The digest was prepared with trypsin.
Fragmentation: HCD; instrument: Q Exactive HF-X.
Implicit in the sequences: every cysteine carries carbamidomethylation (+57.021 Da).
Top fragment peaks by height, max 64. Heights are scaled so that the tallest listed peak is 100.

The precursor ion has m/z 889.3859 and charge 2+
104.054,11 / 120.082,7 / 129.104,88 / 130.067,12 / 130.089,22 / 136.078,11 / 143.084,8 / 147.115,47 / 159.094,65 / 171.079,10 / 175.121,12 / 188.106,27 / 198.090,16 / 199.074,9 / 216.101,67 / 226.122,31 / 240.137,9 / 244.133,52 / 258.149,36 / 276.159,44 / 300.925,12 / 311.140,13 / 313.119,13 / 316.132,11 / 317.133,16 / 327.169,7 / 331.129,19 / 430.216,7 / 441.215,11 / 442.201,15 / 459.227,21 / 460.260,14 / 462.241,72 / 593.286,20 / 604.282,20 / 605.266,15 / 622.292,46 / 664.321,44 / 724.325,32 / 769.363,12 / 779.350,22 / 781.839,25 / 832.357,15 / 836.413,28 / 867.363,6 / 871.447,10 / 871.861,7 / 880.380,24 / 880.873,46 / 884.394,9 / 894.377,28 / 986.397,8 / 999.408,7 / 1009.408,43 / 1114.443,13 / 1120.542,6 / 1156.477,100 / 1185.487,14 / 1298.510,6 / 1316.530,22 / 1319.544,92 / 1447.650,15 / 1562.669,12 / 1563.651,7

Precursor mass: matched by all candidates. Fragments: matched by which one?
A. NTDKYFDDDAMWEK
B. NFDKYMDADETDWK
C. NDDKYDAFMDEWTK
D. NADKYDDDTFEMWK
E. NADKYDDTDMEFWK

Best fit: A

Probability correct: 99%
Ions assigned:
104.054 → imm(M)
120.082 → imm(F)
129.104 → y1-H2O
130.089 → y1-NH3
136.078 → imm(Y)
147.115 → y1
159.094 → imm(W)
188.106 → a2
198.090 → b2-H2O
199.074 → b2-NH3
216.101 → b2
244.133 → DK internal
258.149 → y2-H2O
276.159 → y2
313.119 → b3-H2O
316.132 → WE internal
331.129 → b3
441.215 → b4-H2O
442.201 → b4-NH3
459.227 → b4
462.241 → y3
593.286 → y4
604.282 → b5-H2O
605.266 → b5-NH3
622.292 → b5
664.321 → y5
724.325 → y11++
769.363 → b6
779.350 → y6
781.839 → y12++
832.357 → y13++
867.363 → b7-NH3
880.380 → p-H2O++
880.873 → p-NH3++
884.394 → b7
894.377 → y7
1009.408 → y8
1114.443 → b9
1156.477 → y9
1185.487 → b10
1298.510 → b11-H2O
1316.530 → b11
1319.544 → y10
1447.650 → y11
1562.669 → y12